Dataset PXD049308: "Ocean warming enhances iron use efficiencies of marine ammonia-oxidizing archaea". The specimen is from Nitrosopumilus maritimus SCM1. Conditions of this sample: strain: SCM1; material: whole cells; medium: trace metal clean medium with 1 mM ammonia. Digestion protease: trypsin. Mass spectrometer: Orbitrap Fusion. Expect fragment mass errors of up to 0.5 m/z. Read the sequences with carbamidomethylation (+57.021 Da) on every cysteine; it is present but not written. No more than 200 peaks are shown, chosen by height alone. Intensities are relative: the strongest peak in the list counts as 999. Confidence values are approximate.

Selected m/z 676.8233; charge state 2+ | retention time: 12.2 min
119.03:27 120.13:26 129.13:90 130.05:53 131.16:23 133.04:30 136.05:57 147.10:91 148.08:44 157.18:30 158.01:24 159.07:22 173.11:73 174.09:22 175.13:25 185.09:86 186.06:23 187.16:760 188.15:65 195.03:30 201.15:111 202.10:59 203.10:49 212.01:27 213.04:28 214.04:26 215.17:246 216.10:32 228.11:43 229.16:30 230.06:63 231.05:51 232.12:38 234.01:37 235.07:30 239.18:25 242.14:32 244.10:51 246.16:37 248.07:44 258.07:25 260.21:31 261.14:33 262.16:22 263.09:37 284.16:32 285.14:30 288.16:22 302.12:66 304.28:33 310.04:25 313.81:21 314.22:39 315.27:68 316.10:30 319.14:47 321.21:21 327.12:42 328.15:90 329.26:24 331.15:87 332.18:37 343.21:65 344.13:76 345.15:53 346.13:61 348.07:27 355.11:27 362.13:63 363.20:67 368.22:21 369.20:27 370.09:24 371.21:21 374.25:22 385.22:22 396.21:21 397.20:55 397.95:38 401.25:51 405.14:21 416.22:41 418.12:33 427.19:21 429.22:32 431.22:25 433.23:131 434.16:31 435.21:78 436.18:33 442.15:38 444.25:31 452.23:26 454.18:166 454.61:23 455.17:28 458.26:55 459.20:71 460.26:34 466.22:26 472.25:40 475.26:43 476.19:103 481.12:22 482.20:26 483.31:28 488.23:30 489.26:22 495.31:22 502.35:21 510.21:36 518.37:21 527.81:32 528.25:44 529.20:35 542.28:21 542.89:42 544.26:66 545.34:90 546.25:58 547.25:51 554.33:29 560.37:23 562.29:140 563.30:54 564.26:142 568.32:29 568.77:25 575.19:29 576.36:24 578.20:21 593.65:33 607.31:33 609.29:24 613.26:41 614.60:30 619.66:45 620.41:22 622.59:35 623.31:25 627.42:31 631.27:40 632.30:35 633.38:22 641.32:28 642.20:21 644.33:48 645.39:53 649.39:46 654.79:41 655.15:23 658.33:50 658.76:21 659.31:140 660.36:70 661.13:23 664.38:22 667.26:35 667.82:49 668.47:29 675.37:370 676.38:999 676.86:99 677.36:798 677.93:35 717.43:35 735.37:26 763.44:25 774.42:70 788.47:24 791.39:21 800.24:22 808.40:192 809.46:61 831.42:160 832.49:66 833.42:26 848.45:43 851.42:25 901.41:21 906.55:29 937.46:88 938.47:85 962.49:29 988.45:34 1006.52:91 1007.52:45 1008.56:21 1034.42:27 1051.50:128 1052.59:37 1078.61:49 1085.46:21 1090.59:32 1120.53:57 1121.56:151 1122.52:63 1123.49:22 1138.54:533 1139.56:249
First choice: TLSNEMIENSSK (0.99)
Chemical formula: C54H93N15O23S
Theoretical neutral mass: 1351.6289 Da
Backbone bonds with an ion: 8 of 11
Protein's organism: Nitrosopumilus maritimus
Order taken from the database: T1-L2, M6-I7
Ions assigned: 129.13: y1-H2O+, 147.10: y1+, 187.16: a2+, 215.17: b2+, 284.16: b3-H2O+, 302.12: b3+, 321.21: y3+, 416.22: b4+, 435.21: y4+, 528.25: b5-NH3+, 545.34: b5+, 564.26: y5+, 658.33: b6-H2O+, 659.31: b6-NH3+, 808.40: y7+, 809.46: y7+ iso1, 901.41: b8-NH3+, 937.46: y8+, 1051.50: y9+, 1052.59: y9+ iso1, 1120.53: y10-H2O+, 1138.54: y10+, 1139.56: y10+ iso1